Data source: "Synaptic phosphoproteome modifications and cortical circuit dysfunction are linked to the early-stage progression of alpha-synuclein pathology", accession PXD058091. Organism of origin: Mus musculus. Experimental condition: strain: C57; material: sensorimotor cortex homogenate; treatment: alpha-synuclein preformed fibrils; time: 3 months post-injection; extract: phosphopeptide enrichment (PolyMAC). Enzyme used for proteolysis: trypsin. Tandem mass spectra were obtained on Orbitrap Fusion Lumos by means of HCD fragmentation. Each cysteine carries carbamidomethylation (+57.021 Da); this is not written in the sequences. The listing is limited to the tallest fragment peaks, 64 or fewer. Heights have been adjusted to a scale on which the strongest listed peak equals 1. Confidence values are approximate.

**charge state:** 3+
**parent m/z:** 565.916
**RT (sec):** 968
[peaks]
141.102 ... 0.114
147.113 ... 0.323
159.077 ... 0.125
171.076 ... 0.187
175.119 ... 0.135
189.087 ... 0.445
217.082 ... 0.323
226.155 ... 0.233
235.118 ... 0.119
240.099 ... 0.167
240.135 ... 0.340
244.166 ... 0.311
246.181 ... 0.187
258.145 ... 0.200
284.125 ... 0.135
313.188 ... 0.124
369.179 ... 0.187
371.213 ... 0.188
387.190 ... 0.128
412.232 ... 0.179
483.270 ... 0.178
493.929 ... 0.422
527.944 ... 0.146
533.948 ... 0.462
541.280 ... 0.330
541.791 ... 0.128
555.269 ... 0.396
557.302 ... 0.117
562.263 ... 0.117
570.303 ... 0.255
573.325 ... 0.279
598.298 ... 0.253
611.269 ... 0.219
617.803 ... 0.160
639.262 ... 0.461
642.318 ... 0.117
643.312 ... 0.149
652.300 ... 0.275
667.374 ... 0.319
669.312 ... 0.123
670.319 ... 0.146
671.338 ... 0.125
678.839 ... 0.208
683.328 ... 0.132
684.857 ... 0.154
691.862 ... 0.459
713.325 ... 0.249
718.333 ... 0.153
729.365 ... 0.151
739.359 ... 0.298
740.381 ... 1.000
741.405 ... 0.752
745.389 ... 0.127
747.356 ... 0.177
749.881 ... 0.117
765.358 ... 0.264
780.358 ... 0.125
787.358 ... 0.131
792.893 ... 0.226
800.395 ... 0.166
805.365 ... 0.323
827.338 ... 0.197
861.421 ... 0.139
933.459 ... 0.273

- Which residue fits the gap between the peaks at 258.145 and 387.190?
  That is a gap of 129.045, so it matches glutamate (E) (residue mass 129.043).

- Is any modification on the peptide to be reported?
  Yes; phosphorylation on S13.

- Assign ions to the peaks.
  147.113 = y(1) +K, 244.166 = y(2) +P, 639.262 = y(5) +PMS[Phospho], 827.338 = y(7) +ST, 258.145 = b(2) +EK, 387.190 = b(3) +E, 226.155 = y(2)-H2O, 313.188 = y(3)-H3PO4, 541.280 = y(5)-H3PO4, 729.365 = y(7)-H3PO4, 800.395 = y(8)-H3PO4, 240.135 = b(2)-H2O, 369.179 = b(3)-H2O, 652.300 = b(6)-H2O, 780.358 = b(7)-H2O, 284.125 = int EPG

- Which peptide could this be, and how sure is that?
  EKEPGEQASTPMS[Phospho]PK
Confidence: high
Alternatives: -
Probable second peptide in the scan: KMFDKGPDQTTDDADDAAGHK, 4+, precursor 566.50. Ions: 412.232 = y(4), 483.270 = y(5), 598.298 = y(6), 713.325 = y(7)